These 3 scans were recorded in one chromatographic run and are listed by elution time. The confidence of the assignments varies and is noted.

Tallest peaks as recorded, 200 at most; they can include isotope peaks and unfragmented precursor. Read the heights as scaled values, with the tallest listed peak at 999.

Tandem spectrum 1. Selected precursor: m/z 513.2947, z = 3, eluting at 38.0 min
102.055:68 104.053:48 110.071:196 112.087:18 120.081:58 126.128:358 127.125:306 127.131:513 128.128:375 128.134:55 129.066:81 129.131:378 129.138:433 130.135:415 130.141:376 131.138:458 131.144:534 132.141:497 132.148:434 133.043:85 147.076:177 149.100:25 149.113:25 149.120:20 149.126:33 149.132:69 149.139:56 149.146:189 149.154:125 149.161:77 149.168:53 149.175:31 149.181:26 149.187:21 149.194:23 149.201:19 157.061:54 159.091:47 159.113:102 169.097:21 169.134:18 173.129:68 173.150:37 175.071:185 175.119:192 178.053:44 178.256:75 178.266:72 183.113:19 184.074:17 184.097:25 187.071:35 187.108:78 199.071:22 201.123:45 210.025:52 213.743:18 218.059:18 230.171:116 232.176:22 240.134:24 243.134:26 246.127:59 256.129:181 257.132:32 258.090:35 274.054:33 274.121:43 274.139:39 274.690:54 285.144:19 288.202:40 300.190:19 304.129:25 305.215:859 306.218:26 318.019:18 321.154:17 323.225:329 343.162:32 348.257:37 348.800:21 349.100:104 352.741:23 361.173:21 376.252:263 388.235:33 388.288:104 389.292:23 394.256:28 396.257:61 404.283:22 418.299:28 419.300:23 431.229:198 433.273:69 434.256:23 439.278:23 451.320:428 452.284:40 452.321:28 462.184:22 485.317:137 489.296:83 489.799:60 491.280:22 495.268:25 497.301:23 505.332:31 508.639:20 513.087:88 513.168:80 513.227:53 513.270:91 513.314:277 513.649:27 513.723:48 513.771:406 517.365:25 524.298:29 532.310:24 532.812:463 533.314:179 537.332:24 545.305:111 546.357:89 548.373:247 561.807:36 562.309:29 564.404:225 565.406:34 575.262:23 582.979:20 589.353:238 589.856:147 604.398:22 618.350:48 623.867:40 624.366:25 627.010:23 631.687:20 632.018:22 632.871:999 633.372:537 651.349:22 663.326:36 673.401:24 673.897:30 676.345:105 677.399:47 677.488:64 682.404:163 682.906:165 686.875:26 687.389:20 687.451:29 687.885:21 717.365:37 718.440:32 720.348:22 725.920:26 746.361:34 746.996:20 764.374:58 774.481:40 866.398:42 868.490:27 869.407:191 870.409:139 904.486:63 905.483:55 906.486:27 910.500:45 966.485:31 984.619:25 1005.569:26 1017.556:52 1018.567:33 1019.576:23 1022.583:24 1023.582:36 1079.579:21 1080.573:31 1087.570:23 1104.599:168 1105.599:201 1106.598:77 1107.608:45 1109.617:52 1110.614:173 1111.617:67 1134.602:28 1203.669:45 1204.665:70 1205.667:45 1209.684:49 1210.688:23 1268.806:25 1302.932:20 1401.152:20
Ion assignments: 632.871 y8^2+; 305.215 tag ion; 633.372 y8^2+ 13C; 131.144 reporter; 127.131 reporter; 132.141 reporter; 532.812 y6^2+; 131.138 reporter; 132.148 reporter; 129.138 reporter; 451.320 y1; 130.135 reporter; 129.131 reporter; 130.141 reporter; 128.128 reporter; 126.128 reporter; 127.125 reporter; 548.373 y2; 589.353 y7^2+; 175.071 b2; 256.129 b3-18; 533.314 y6^2+ 13C; 147.076 a2; 682.906 y9^2+ 13C; 682.404 y9^2+; 589.856 y7^2+ 13C; 489.296 y5^2+; 396.257 y4^2+; 489.799 y5^2+ 13C; 128.134 reporter; 157.061 b2-18; 274.690 y2^2+; 159.091 immonium W; 623.867 y8-18^2+; 774.481 y4-17; 274.139 b3; 257.132 b3-18 13C; 343.162 b4-18; 673.897 y9-17^2+; 524.298 y6-17^2+; 687.451 y3-17; 452.321 y1 13C; 306.218 tag ion 13C; 725.920 y10^2+; 624.366 y8-18^2+ 13C; 673.401 y9-18^2+; 352.741 y3^2+; 361.173 b4; 300.190 int. VSL; 112.087 immonium R-17
Peptide: SSVSLSWSRPK[TMTpro]
Match confidence: near certain
Modified residues: a TMTpro tag on K11

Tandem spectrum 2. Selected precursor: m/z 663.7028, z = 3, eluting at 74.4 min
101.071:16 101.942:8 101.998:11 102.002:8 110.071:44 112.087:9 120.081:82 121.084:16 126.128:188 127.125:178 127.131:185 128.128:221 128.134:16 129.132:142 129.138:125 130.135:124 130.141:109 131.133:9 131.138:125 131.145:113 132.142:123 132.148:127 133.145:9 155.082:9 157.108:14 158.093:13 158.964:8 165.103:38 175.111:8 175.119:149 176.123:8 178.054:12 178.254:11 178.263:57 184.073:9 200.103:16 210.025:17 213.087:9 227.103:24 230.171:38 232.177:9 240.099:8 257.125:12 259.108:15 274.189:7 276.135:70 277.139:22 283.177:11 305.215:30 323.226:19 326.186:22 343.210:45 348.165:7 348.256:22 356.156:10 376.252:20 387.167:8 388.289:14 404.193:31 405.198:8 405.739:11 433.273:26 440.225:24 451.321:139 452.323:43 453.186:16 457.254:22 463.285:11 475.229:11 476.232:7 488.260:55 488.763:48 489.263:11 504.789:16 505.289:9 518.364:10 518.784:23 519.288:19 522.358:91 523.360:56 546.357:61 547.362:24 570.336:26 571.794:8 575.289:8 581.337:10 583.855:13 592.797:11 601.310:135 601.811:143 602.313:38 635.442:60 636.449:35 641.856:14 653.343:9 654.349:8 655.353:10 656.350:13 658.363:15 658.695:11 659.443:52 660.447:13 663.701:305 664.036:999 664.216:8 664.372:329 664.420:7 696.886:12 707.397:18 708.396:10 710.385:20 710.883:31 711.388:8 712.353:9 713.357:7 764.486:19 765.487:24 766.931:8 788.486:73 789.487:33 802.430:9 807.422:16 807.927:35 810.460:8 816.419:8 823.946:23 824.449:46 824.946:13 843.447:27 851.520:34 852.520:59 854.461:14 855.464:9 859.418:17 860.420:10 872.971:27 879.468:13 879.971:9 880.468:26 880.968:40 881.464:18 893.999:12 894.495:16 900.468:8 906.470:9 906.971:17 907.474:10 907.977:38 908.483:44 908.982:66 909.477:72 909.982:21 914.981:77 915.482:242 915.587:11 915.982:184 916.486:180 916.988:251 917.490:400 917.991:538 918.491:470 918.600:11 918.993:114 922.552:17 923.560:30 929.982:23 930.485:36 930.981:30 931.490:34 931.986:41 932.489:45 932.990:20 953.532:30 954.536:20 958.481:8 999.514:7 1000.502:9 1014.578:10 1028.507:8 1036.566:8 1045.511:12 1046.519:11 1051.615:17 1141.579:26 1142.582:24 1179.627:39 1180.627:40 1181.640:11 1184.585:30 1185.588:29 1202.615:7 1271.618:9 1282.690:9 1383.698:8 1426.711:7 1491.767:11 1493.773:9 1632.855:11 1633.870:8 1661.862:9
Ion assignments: no assignments
Peptide: not identified

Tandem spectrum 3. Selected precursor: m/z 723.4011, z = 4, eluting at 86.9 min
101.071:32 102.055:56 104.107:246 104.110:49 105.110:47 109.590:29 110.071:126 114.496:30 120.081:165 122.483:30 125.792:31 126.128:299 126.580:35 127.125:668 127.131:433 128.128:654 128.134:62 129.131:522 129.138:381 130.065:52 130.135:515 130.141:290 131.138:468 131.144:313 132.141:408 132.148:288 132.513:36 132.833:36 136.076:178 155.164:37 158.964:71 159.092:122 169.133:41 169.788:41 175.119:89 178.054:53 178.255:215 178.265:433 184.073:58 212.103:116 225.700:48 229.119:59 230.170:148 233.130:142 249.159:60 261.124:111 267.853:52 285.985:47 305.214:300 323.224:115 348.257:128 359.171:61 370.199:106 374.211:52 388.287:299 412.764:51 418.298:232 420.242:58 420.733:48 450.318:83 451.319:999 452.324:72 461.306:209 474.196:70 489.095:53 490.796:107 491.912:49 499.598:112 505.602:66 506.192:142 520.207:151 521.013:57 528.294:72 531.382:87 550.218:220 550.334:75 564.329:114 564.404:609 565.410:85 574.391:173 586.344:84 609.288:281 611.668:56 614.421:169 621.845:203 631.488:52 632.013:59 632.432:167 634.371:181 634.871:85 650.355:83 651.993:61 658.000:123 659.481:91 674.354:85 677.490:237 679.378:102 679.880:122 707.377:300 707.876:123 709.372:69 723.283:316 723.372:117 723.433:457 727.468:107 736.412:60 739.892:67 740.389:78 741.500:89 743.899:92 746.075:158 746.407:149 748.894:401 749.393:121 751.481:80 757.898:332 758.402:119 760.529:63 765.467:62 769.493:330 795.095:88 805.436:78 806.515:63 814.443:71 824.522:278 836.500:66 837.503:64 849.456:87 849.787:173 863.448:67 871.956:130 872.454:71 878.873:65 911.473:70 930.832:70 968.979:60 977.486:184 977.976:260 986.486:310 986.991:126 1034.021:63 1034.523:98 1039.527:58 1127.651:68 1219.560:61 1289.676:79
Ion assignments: 451.319 y1; 127.125 reporter; 128.128 reporter; 564.404 y2; 129.131 reporter; 130.135 reporter; 131.138 reporter; 127.131 reporter; 132.141 reporter; 748.894 b11^2+; 129.138 reporter; 769.493 b4; 131.144 reporter; 305.214 tag ion; 126.128 reporter; 130.141 reporter; 132.148 reporter; 824.522 y4; 677.490 y3; 418.298 b1; 977.486 b15^2+; 614.421 b3-18; 632.432 b3; 120.081 immonium F; 110.071 immonium H; 749.393 b11^2+ 13C; 564.329 b7^2+; 490.796 b6^2+; 1034.523 b16^2+ 13C; 659.481 y3-18; 531.382 b2; 565.410 y2 13C; 751.481 b4-18; 805.436 b12^2+; 740.389 b11-18^2+ 13C; 452.324 y1 13C; 1127.651 b7; 739.892 b11-18^2+; 806.515 y4-18; 760.529 y4-64; 1034.021 b16^2+; 128.134 reporter; 359.171 int. PNF; 968.979 b15-17^2+; 374.211 int. IM[Oxidation]L; 412.764 y4^2+
Peptide: [TMTpro]-IITHPNFNGN[Ammonia-loss]TLDNDIM[Oxidation]LIK[TMTpro]
Match confidence: toss-up
Other possibilities: [TMTpro]-IITHPNFN[Ammonia-loss]GNTLDNDIM[Oxidation]LIK[TMTpro] (long shot)
The peaks do not settle the modification site.

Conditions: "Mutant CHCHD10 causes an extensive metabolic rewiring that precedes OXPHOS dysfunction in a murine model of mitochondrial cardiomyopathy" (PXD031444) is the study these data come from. Sample organism: Mus musculus. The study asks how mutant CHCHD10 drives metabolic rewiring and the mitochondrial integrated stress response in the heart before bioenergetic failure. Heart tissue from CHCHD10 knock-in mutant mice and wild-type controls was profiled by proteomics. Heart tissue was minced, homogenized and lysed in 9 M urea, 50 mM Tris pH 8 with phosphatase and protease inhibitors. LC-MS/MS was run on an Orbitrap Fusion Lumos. The sample: material: heart. Cleavage enzyme: trypsin. Note that the data were acquired on Orbitrap Fusion Lumos with HCD fragmentation.